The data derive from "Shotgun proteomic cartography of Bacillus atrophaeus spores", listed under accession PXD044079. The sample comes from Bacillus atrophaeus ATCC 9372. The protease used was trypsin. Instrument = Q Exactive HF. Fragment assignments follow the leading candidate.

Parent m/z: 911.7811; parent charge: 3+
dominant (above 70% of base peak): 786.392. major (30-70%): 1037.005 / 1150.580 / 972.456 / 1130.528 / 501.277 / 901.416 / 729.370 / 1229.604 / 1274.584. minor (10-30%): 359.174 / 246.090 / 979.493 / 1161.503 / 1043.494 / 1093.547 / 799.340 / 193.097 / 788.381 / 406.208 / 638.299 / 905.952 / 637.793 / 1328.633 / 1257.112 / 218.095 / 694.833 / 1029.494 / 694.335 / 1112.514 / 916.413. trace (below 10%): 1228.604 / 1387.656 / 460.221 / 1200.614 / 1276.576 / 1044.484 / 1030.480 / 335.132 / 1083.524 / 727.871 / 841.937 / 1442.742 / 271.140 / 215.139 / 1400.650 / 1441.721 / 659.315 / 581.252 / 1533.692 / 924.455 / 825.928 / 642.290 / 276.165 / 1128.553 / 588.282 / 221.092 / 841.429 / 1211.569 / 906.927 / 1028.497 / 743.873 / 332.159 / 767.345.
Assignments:
727.871,y13²⁺
841.429,y15²⁺ +QV
905.952,y16²⁺ +E
979.493,y17²⁺ +F
1037.005,y18²⁺ +D
1093.547,y19²⁺ +I
1150.580,y20²⁺ +N
1228.604,y22²⁺ +GV
1257.112,y23²⁺ +G
221.092,b2 +GY
335.132,b4 +GG
1028.497,y18-NH3²⁺
1112.514,b21-H2O²⁺
193.097,a2
271.140,internal-GVN
841.937,y15²⁺+i
Peptide call: GYGGVNIDFEQVSAGDRDLFTGFLR
Estimated confidence: 0.90
Alternatives: n/a
Formula: C122H181N33O39 | Calculated monoisotopic mass: 2732.3194 Da | Mass error: +0.7 ppm | Share of listed intensity explained: 25% | Protein: Spore cortex lytic enzyme (BATR1942_00375, A0ABN3Z4V8) | Residues: 204-228 | Organism: Bacillus atrophaeus | Precursor neutral mass: 2732.321 Da | Order not fixed by the main ion series: G1-Y2, Q11-V12, S13-R25